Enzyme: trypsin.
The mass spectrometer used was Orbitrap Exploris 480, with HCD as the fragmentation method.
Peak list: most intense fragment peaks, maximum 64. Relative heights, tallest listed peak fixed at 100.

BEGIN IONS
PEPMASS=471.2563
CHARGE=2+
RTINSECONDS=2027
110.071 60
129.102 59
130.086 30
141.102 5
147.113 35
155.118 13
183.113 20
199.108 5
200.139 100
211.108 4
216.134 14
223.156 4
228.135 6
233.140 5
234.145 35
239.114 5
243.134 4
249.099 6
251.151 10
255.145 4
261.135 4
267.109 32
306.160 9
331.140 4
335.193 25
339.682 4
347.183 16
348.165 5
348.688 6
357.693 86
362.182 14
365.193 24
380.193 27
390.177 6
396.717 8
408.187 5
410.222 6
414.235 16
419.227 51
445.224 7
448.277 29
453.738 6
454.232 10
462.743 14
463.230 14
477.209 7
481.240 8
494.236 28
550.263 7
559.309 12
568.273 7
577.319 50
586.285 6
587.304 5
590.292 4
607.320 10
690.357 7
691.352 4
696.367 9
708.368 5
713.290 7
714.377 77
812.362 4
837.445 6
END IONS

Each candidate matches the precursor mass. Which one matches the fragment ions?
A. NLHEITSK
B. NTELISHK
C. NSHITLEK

A. Compare the matched b and y ions: 13 for A, 2 for B and 2 for C.

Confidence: very high, 99%
What each peak is:
200.139 a2
357.693 y6 2+
714.377 y6
110.071 imm(H)
129.102 y1-H2O
577.319 y5
147.113 y1
234.145 y2
267.109 internal-HE
130.086 y1-NH3
448.277 y4
494.236 b4
380.193 internal-LHE
335.193 y3
365.193 b3
414.235 y7 2+
347.183 b3-H2O
362.182 internal-LHE-H2O
216.134 y2-H2O
462.743 prec-NH3 2+
559.309 y5-H2O
607.320 b5
251.151 internal-LH
696.367 y6-H2O
481.240 internal-HEIT
477.209 b4-NH3
690.357 b6-H2O
228.135 b2
249.099 internal-HE-H2O
348.688 y6-H2O 2+
239.114 internal-HE-CO
708.368 b6
348.165 b3-NH3
211.108 b2-NH3
243.134 internal-EI
590.292 b5-NH3
223.156 internal-LH-CO